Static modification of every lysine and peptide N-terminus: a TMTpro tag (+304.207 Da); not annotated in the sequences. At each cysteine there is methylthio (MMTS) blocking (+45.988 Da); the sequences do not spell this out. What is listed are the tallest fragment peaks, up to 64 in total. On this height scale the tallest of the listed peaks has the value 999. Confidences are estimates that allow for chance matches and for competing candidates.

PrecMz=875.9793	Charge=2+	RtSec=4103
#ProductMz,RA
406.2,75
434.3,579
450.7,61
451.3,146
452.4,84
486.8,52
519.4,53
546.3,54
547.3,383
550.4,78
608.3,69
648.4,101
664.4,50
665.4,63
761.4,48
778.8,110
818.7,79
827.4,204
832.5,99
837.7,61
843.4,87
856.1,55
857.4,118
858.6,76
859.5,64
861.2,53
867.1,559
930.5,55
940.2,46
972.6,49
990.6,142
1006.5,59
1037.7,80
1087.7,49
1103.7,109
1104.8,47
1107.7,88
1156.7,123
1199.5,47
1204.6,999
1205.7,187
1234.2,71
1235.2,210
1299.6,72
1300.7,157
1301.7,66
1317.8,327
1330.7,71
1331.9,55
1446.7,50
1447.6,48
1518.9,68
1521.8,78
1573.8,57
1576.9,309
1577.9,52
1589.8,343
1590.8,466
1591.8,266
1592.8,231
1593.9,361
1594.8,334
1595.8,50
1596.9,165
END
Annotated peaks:
m/z 648.4: y6
m/z 761.4: y7 +I
m/z 1006.5: y10 +SSA
m/z 1107.7: y11 +T
m/z 1204.6: y12 +P
m/z 1317.8: y13 +L
m/z 434.3: b1 +E
m/z 547.3: b2 +L
m/z 990.6: b7
m/z 1103.7: b8 +I
m/z 1576.9: b13
m/z 451.3: y9-H2O++
m/z 1300.7: y13-NH3
m/z 972.6: b7-H2O
m/z 1330.7: b11-H2O
m/z 406.2: a1
m/z 519.4: a2
m/z 832.5: b5 or y8
m/z 867.1: parent-H2O++
m/z 1104.8: b8 M+1
m/z 1205.7: y12 M+1
m/z 1301.7: y13-NH3 M+1
m/z 1331.9: b11-H2O M+1
m/z 1577.9: b13 M+1
Matches:
* ELPTSSAISSALDR | 99%
Chemical formula: C68[13C]7H128N18[15N]2O27
Calculated mass: 1749.9433 Da
Share of listed intensity explained: 50%
Bond coverage: 7 of 13
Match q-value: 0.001
Neutral mass: 1749.944 Da
Residues the ladder does not order: S5-A7, S9-D13

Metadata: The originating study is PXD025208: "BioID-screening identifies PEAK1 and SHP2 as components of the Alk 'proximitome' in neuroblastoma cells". Material from Homo sapiens was analysed. The sample: strain: neuroblastoma cell line expressing inducible ALK-BirA*; material: cells; extract: streptavidin pull-down of biotinylated proteins. Proteolysis: trypsin. Instrument used: Orbitrap Fusion Lumos. Fragmentation used: CID. Fragments were measured at unit resolution, so match them within 0.5 m/z.